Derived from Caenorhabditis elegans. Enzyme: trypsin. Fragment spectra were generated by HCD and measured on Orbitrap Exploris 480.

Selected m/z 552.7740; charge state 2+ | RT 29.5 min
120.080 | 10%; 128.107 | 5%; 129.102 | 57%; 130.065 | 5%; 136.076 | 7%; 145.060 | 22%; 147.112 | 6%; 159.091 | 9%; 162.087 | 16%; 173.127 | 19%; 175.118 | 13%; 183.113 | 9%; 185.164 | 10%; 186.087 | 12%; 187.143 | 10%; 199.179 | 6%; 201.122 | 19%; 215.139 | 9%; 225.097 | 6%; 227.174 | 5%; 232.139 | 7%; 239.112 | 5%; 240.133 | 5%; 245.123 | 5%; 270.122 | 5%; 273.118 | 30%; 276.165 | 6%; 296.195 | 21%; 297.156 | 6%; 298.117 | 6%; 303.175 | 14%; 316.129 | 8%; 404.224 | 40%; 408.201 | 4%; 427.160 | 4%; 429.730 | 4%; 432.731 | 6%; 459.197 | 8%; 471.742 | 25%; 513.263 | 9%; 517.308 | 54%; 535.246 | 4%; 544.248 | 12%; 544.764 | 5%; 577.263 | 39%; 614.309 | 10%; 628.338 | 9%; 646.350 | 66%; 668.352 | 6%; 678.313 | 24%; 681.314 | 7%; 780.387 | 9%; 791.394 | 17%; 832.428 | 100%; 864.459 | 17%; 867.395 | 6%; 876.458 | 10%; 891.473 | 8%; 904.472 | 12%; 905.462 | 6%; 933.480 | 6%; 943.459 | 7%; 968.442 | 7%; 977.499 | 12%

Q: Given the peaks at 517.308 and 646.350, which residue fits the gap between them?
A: The gap comes to 129.042. The residue that fits is glutamate (E), residue mass 129.043.

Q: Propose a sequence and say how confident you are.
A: SGQWELTAGR 99%

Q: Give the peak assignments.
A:
* 145.060 = b2
* 159.091 = W immonium
* 175.118 = y1
* 186.087 = int(GQ)
* 187.143 = int(LT-CO)
* 215.139 = int(LT)
* 232.139 = y2
* 245.123 = a3
* 273.118 = b3
* 298.117 = int(WE-H2O)
* 303.175 = y3
* 316.129 = int(WE)
* 404.224 = y4
* 408.201 = y7-NH3^2+
* 459.197 = b4
* 471.742 = y8-H2O^2+
* 517.308 = y5
* 628.338 = y6-H2O
* 646.350 = y6
* 832.428 = y7
* 943.459 = y8-NH3

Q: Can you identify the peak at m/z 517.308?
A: m/z 517.308 is identified as y5, representing the last 5 residues (LTAGR), charge 1+.